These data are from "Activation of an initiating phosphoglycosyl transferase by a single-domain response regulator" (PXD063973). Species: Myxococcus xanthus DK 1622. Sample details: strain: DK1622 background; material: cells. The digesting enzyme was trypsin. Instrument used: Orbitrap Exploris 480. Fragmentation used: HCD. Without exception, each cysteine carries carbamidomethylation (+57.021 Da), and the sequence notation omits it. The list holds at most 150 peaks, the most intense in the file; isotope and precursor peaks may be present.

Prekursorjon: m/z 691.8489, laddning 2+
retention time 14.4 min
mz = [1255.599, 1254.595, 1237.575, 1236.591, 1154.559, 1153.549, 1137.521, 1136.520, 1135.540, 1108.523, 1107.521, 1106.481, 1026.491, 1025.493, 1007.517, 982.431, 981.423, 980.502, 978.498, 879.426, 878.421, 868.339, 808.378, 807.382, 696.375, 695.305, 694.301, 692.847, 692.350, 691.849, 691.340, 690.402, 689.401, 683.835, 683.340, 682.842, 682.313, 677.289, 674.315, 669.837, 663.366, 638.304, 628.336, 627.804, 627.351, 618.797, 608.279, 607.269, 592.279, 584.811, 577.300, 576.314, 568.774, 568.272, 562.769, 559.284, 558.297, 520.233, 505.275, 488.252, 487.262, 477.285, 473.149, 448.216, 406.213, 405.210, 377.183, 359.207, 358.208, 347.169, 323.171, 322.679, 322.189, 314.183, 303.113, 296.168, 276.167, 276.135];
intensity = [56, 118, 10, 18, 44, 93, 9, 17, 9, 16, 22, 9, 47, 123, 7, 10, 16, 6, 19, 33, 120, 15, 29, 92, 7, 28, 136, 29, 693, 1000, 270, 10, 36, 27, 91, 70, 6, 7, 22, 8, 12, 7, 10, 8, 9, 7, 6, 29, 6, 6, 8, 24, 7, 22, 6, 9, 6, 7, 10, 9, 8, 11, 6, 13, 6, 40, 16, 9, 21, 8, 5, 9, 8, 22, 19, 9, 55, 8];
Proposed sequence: KTQFAISSDETR - very high, 99%
Formula: C58H95N17O22 | Monoisotopic mass: 1381.6838 Da | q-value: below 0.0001 | Taxon: Myxococcus xanthus | Precursor neutral mass: 1381.683 Da | Residues whose order the peaks leave open: T11-R12
Ion assignments: 276.14 = int QF | 276.17 = y_2 | 347.17 = int QFA | 358.21 = b_3 | 377.18 = int TQF | 405.21 = y_3 | 406.21 = y_3 iso1 | 448.22 = int TQFA | 477.29 = a_4 | 487.26 = b_4-H2O | 488.25 = b_4-NH3 | 505.28 = b_4 | 520.23 = y_4 | 558.30 = b_5-H2O | 559.28 = b_5-NH3 | 568.27 = y_10-H2O(2+) | 568.77 = y_10-H2O(2+) iso1 | 576.31 = b_5 | 607.27 = y_5 | 618.80 = y_11-H2O(2+) | 627.80 = y_11(2+) | 682.84 = parent-H2O(2+) | 683.34 = parent-NH3(2+) | 689.40 = b_6 | 690.40 = b_6 iso1 | 691.85 = parent(2+) | 692.35 = parent(2+) iso1 | 692.85 = parent(2+) iso2 | 694.30 = y_6 | 695.31 = y_6 iso1 | 807.38 = y_7 | 808.38 = y_7 iso1 | 878.42 = y_8 | 879.43 = y_8 iso1 | 978.50 = b_9 | 1025.49 = y_9 | 1026.49 = y_9 iso1 | 1107.52 = b_10 | 1108.52 = b_10 iso1 | 1135.54 = y_10-H2O | 1136.52 = y_10-NH3 | 1137.52 = y_10-NH3 iso1 | 1153.55 = y_10 | 1154.56 = y_10 iso1 | 1236.59 = y_11-H2O | 1237.58 = y_11-NH3 | 1254.60 = y_11 | 1255.60 = y_11 iso1